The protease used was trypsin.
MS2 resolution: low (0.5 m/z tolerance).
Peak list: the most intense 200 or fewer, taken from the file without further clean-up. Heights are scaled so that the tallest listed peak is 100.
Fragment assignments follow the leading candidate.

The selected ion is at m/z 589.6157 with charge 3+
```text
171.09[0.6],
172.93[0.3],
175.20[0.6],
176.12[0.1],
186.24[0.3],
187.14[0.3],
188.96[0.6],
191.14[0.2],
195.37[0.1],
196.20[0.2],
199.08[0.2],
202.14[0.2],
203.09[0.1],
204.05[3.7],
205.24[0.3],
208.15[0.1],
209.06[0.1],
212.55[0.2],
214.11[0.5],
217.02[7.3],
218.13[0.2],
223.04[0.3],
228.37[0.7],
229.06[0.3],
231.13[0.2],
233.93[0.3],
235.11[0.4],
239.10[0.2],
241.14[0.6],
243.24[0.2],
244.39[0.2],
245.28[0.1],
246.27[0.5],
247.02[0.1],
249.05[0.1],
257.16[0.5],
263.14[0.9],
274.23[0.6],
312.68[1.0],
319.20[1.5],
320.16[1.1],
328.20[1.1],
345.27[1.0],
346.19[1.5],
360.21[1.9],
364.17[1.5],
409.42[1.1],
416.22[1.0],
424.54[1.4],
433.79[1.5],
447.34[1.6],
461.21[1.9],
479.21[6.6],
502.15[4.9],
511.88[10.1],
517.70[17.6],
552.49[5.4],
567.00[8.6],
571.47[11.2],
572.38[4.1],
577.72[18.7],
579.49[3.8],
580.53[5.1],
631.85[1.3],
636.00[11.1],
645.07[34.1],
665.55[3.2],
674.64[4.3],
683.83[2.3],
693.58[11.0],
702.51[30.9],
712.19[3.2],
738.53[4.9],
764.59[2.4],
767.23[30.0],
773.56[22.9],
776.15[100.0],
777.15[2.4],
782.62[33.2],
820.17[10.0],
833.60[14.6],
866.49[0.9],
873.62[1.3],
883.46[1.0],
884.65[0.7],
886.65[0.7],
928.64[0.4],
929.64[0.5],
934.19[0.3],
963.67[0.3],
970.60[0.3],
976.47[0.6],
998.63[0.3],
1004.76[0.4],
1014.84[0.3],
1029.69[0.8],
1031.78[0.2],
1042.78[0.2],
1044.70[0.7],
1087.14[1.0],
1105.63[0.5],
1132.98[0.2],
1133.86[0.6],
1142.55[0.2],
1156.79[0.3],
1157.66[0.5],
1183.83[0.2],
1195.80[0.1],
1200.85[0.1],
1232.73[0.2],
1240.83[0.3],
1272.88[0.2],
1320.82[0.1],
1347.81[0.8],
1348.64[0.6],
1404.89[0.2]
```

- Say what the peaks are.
  204.05 = y2+ +GK, 738.53 = y7+, 502.15 = y9++ +HK, 567.00 = y10++ +E, 645.07 = y12++ +GV, 702.51 = y13++ +D, 776.15 = y14++ +F, 517.70 = y14+++, 833.60 = y15++ +D, 217.02 = b2+ +TD, 479.21 = b4+ +FD, 579.49 = b11++, 782.62 = b14++ +YKD, 636.00 = y12-H2O++, 693.58 = y13-H2O++, 773.56 = b14-H2O++, 767.23 = y14-H2O++ or y14-NH3++

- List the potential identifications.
  TDFDGVEHKGAYKDGK
Conf.: 99%